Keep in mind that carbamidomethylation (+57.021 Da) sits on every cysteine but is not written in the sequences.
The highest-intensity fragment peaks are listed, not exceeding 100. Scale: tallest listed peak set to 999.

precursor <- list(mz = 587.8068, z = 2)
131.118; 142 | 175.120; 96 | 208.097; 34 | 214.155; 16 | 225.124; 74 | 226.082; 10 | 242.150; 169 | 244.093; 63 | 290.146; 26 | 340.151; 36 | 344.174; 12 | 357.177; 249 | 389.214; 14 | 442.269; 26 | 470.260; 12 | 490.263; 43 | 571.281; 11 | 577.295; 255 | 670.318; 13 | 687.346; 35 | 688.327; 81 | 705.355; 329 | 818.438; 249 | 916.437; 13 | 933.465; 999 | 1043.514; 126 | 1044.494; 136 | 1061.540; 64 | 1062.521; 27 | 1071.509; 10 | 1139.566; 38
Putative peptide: LQDIQSTVDR, very high, 99%
Formula: C48H83N15O19
Theoretical neutral mass: 1173.5990 Da
Protein match: Vacuolar protein sorting-associated protein 13 (LOC113507727, A0A7E5X254)
Protein positions: 1014-1023
Organism: Trichoplusia ni
Precursor neutral mass: 1173.599 Da
Assignments: {"175.120": "y1", "290.146": "y2", "389.214": "y3", "490.263": "y4", "577.295": "y5", "705.355": "y6", "818.438": "y7", "933.465": "y8", "242.150": "b2", "357.177": "b3", "470.260": "b4", "687.346": "y6-H2O", "688.327": "y6-NH3", "344.174": "y6-H2O²⁺", "916.437": "y8-NH3", "1043.514": "y9-H2O", "1044.494": "y9-NH3", "225.124": "b2-NH3", "340.151": "b3-NH3", "214.155": "a2", "442.269": "a4", "244.093": "int(QD)"}

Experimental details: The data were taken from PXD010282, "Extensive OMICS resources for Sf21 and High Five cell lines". Species listed for the study: Spodoptera frugiperda and Trichoplusia ni. Recorded for this sample: strain: High Five; material: cells; extract: tryptic peptides, high pH reversed-phase prefractionated; method: MaxQuant Andromeda peak list, HCD FTMS. Proteins were cut into peptides with trypsin. Processing: isotope clusters collapsed and converted to charge 1; other peaks left as measured.